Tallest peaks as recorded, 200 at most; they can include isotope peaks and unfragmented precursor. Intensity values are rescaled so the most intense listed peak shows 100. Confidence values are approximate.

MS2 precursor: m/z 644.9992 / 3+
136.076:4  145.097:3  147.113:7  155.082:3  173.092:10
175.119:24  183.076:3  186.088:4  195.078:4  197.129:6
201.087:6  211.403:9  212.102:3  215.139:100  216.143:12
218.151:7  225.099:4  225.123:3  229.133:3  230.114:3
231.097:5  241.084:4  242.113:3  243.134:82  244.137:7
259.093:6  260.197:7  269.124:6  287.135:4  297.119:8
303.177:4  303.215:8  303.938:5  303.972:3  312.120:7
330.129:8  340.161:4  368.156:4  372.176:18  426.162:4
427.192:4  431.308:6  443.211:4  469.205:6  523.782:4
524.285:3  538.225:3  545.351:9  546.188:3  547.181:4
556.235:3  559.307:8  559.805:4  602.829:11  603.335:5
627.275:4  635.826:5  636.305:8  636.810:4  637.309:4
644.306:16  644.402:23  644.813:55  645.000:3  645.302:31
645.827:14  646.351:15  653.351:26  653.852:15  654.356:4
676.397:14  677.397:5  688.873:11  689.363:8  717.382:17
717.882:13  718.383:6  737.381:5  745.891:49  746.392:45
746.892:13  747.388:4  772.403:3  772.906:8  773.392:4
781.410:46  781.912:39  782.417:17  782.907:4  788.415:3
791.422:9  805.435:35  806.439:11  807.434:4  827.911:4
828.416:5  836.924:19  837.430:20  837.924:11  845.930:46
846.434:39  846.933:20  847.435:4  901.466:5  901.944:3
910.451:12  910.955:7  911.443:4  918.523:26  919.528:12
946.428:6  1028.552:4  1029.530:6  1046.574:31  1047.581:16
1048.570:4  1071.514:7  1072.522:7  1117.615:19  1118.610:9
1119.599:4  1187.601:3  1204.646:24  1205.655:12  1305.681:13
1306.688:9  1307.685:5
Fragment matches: internal AT-CO at 145.097, internal AT-H2O at 155.082, internal AT at 173.092, y1 at 175.119, internal EA-H2O at 183.076, internal AGG at 186.088, internal EA at 201.087, internal GAT-H2O at 212.102, a2 at 215.139, a2 iso1 at 216.143, b2-H2O at 225.123, internal GAT at 230.114, internal EE-CO at 231.097, internal EE-H2O at 241.084, b2 at 243.134, b2 iso1 at 244.137, internal EE at 259.093, internal SAQ-H2O at 269.124, internal SAQ at 287.135, y2 at 303.215, internal EEA-H2O at 312.120, internal EEA at 330.129, b3 at 372.176, y3 at 431.308, b4 at 443.211, y4 at 545.351, y9^2+ at 559.307, y9^2+ iso1 at 559.805, y10^2+ at 602.829, y10^2+ iso1 at 603.335, precursor^3+ at 645.000, y11^2+ at 653.351, y11^2+ iso1 at 653.852, y11^2+ iso2 at 654.356, y5 at 676.397, y5 iso1 at 677.397, y12^2+ at 688.873, y13^2+ at 717.382, y13^2+ iso1 at 717.882, y13^2+ iso2 at 718.383, y14-NH3^2+ at 737.381, y14^2+ at 745.891, y14^2+ iso1 at 746.392, y14^2+ iso2 at 746.892, y14^2+ iso3 at 747.388, y15-H2O^2+ at 772.403, y15-NH3^2+ at 772.906, y15^2+ at 781.410, y15^2+ iso1 at 781.912, y15^2+ iso2 at 782.417, y6-NH3 at 788.415, y6 at 805.435, y6 iso1 at 806.439, y16-H2O^2+ at 836.924, y16-H2O^2+ iso1 at 837.430, y16^2+ at 845.930, y16^2+ iso1 at 846.434, y16^2+ iso2 at 846.933, y16^2+ iso3 at 847.435, y17-NH3^2+ at 901.944, y17^2+ at 910.451, y17^2+ iso1 at 910.955, y7 at 918.523, y7 iso1 at 919.528, y8 at 1046.574, y8 iso1 at 1047.581, y9 at 1117.615, y9 iso1 at 1118.610, y10 at 1204.646, y10 iso1 at 1205.655, y11 at 1305.681, y11 iso1 at 1306.688, y11 iso2 at 1307.685
ID: LEEAGGATSAQIEMNKKR
Match probability: 99%
Not ruled out: none
Modifications: none
Formula: C79H137N25O29S
Bond coverage: 17 of 17
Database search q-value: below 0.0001
Residues whose order the peaks leave open: none

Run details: Organism(s): Mus musculus. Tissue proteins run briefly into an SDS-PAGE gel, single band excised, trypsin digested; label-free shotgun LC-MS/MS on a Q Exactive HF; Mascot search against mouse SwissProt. The protein sample was treated with trypsin for digestion. The peptide ions were fragmented by HCD; the mass spectrometer was Q Exactive HF.